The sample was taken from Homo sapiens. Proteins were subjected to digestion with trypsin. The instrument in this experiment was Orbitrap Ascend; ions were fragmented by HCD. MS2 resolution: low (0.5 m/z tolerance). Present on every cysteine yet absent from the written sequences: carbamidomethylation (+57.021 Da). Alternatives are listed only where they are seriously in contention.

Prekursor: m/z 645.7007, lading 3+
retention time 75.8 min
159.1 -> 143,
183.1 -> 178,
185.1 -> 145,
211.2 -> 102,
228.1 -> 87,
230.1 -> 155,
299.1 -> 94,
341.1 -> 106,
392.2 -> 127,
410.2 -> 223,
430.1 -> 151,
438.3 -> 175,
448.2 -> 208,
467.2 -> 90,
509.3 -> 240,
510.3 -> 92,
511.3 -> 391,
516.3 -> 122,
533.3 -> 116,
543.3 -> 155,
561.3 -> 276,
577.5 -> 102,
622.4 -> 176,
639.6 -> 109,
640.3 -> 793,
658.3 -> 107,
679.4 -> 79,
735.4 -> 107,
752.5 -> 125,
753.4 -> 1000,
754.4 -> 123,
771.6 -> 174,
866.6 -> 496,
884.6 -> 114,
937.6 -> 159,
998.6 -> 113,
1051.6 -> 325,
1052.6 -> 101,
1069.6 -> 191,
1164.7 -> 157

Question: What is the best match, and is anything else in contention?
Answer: TGAFALPILNALLETPQR[+10.0083] [secure]

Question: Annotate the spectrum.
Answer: y6 (753.4), y5 (640.3), y7 (866.6), y4 (511.3), y9 (1051.6), b6 (561.3), y3 (410.2), b5 (448.2), b11 (1069.6), y5-H2O (622.4), b8 (771.6), y8 (937.6), y10 (1164.7), b3 (230.1), b6-H2O (543.3), b5-H2O (430.1), y1 (185.1), b2 (159.1), y3-H2O (392.2), y6 isotope (754.4), a6 (533.3), b9 (884.6), b10 (998.6), y11 2+ or b13-H2O 2+ (639.6), y6-H2O or y13-H2O 2+ (735.4), b7 (658.3), y9 isotope (1052.6)